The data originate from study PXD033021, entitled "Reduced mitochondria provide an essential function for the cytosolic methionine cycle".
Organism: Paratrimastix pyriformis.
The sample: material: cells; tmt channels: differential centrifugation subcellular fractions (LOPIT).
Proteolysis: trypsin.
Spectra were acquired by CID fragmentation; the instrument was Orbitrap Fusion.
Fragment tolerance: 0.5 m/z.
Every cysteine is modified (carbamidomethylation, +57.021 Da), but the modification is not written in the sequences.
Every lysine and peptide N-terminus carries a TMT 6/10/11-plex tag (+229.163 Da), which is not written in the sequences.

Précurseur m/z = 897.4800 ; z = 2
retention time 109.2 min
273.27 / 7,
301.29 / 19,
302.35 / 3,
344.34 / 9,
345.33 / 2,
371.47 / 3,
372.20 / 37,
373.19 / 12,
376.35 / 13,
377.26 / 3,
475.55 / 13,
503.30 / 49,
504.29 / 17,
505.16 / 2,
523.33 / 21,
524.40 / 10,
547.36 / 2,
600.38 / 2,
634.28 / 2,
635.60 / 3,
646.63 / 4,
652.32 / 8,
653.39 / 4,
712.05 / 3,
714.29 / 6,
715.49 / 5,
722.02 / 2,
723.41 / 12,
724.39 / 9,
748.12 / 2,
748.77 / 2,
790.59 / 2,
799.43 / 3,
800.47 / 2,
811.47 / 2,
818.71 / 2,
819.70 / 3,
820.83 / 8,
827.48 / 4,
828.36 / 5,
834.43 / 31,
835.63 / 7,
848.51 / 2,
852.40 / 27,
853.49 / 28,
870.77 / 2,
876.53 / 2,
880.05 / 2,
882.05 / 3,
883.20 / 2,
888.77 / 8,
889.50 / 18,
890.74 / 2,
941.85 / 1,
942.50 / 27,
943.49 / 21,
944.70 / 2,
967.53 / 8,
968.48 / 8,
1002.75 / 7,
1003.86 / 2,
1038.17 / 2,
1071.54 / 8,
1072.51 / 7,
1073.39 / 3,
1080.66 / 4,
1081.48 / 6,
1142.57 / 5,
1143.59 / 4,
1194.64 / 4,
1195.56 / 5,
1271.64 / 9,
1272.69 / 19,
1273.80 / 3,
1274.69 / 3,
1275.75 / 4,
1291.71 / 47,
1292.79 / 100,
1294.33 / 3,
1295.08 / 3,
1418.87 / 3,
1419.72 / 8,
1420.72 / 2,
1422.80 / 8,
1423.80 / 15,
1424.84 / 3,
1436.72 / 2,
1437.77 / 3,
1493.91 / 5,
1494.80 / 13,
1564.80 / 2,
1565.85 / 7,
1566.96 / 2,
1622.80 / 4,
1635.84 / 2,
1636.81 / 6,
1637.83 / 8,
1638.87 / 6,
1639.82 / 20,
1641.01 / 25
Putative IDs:
1. AAMPNLDEAEFK - 99%
Formula: C74[13C]8H130N16[15N]2O24S | Backbone bonds with an ion: 11 of 11 | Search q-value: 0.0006 | Taxon: Paratrimastix pyriformis | Observed mass: 1792.945 Da | Residues the ladder does not order: none
Annotated peaks: y1 +K (376.35), y2 +F (523.33), y3 +E (652.32), y4 +A (723.41), y5 +E (852.40), y6 +D (967.53), y7 +L (1080.66), y8 +N (1194.64), y9 +P (1291.71), y10 +M (1422.80), y10^2 (712.05), y11 +A (1493.91), b1 +A (301.29), b2 +A (372.20), b3 +M (503.30), b4 +P (600.38), b5 +N (714.29), b6 +L (827.48), b7 +D (942.50), b8 +E (1071.54), b9 +A (1142.57), b10 +E (1271.64), y5-H2O (834.43), y9-NH3 (1274.69), a1 (273.27), a2 (344.34), a6 (799.43), p-H2O^2 (888.77), b2 13C (373.19), y1 13C (377.26), b3 13C (504.29), y3 13C (653.39), y5-H2O 13C (835.63), b8 13C (1072.51), b9 13C (1143.59)